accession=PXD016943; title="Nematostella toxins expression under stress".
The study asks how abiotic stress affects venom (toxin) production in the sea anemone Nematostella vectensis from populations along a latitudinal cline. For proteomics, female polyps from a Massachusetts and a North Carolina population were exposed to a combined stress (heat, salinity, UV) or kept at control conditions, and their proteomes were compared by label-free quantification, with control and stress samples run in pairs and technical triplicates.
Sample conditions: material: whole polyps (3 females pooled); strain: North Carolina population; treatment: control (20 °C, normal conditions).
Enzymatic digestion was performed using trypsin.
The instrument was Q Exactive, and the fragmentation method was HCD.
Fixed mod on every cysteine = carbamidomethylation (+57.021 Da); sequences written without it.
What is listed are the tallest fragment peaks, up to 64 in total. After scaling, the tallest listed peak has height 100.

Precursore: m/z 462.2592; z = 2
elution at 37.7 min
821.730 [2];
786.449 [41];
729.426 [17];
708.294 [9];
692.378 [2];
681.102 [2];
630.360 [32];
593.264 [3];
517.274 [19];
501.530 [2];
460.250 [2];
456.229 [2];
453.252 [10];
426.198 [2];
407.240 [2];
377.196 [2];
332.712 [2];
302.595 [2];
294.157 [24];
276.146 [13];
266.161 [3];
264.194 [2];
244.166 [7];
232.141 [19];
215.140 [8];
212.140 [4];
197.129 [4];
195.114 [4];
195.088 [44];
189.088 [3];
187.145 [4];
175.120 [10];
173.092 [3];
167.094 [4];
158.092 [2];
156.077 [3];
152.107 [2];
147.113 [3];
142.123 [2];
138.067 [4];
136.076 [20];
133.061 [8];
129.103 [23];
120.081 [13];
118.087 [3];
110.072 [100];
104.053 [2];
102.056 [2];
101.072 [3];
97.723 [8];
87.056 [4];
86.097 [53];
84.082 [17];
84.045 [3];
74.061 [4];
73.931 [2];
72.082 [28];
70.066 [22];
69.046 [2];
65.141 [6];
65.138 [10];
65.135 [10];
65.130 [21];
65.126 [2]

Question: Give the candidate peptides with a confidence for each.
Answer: HGVLGVEGR (confident, 99%)

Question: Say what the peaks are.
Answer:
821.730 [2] unknown;
786.449 [41] y8;
729.426 [17] y7;
708.294 [9] unknown;
692.378 [2] b7;
681.102 [2] unknown;
630.360 [32] y6;
593.264 [3] unknown;
517.274 [19] y5;
501.530 [2] unknown;
460.250 [2] y4;
456.229 [2] unknown;
453.252 [10] precursor-18^2;
426.198 [2] unknown;
407.240 [2] b4;
377.196 [2] unknown;
332.712 [2] unknown;
302.595 [2] unknown;
294.157 [24] b3;
276.146 [13] b3-18;
266.161 [3] a3;
264.194 [2] unknown;
244.166 [7] unknown;
232.141 [19] y2;
215.140 [8] unknown;
212.140 [4] unknown;
197.129 [4] unknown;
195.114 [4] unknown;
195.088 [44] b2;
189.088 [3] unknown;
187.145 [4] unknown;
175.120 [10] y1;
173.092 [3] unknown;
167.094 [4] a2;
158.092 [2] y1-17;
156.077 [3] unknown;
152.107 [2] unknown;
147.113 [3] unknown;
142.123 [2] unknown;
138.067 [4] unknown;
136.076 [20] unknown;
133.061 [8] unknown;
129.103 [23] unknown;
120.081 [13] unknown;
118.087 [3] unknown;
110.072 [100] H immonium;
104.053 [2] unknown;
102.056 [2] E immonium;
101.072 [3] unknown;
97.723 [8] unknown;
87.056 [4] unknown;
86.097 [53] L/I immonium;
84.082 [17] unknown;
84.045 [3] E-18 immonium;
74.061 [4] unknown;
73.931 [2] unknown;
72.082 [28] V immonium;
70.066 [22] unknown;
69.046 [2] unknown;
65.141 [6] unknown;
65.138 [10] unknown;
65.135 [10] unknown;
65.130 [21] unknown;
65.126 [2] unknown